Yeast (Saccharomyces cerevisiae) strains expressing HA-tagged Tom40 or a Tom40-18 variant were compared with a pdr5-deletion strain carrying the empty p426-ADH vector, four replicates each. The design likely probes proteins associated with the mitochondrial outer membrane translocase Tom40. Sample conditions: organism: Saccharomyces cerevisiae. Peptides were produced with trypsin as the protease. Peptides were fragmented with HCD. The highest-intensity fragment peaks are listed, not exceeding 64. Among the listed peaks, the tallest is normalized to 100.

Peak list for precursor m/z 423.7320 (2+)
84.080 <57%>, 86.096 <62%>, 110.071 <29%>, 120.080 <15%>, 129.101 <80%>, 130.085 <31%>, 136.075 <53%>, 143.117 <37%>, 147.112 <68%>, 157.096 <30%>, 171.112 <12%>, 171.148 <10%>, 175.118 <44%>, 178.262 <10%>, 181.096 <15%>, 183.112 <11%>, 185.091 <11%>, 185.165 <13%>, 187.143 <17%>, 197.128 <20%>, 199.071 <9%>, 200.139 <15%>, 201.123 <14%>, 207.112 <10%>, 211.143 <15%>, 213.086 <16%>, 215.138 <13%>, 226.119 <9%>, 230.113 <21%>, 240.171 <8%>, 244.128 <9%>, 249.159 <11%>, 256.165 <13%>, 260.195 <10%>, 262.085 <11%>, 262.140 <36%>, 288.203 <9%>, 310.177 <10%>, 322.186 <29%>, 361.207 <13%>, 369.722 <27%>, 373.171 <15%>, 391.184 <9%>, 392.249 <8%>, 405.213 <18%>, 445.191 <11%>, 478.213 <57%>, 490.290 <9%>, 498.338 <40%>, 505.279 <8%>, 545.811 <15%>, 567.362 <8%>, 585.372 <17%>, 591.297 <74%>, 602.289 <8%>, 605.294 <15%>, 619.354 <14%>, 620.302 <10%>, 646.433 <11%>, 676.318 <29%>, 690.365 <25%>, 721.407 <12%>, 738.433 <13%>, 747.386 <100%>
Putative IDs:
1) VGVLSEDK: confident
Chemical formula: C36H63N9O14
Bond coverage: 7 of 7
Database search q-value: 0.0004
Measured neutral mass: 845.449 Da
Order taken from the database: none
Annotated peaks:
84.080 <57%> (K-NH3 immonium), 86.096 <62%> (L/I immonium), 110.071 <29%> (none), 120.080 <15%> (none), 129.101 <80%> (a2), 130.085 <31%> (y1-NH3), 136.075 <53%> (none), 143.117 <37%> (none), 147.112 <68%> (y1), 157.096 <30%> (b2), 171.112 <12%> (none), 171.148 <10%> (none), 175.118 <44%> (none), 178.262 <10%> (none), 181.096 <15%> (none), 183.112 <11%> (internal-LS-H2O), 185.091 <11%> (none), 185.165 <13%> (none), 187.143 <17%> (none), 197.128 <20%> (none), 199.071 <9%> (none), 200.139 <15%> (none), 201.123 <14%> (internal-LS), 207.112 <10%> (none), 211.143 <15%> (none), 213.086 <16%> (none), 215.138 <13%> (none), 226.119 <9%> (none), 230.113 <21%> (none), 240.171 <8%> (none), 244.128 <9%> (y2-H2O), 249.159 <11%> (none), 256.165 <13%> (b3), 260.195 <10%> (none), 262.085 <11%> (none), 262.140 <36%> (y2), 288.203 <9%> (none), 310.177 <10%> (none), 322.186 <29%> (none), 361.207 <13%> (none), 369.722 <27%> (none), 373.171 <15%> (y3-H2O), 391.184 <9%> (y3), 392.249 <8%> (none), 405.213 <18%> (none), 445.191 <11%> (internal-LSED), 478.213 <57%> (y4), 490.290 <9%> (none), 498.338 <40%> (none), 505.279 <8%> (none), 545.811 <15%> (none), 567.362 <8%> (none), 585.372 <17%> (none), 591.297 <74%> (y5), 602.289 <8%> (none), 605.294 <15%> (none), 619.354 <14%> (none), 620.302 <10%> (none), 646.433 <11%> (none), 676.318 <29%> (none), 690.365 <25%> (y6), 721.407 <12%> (none), 738.433 <13%> (none), 747.386 <100%> (y7)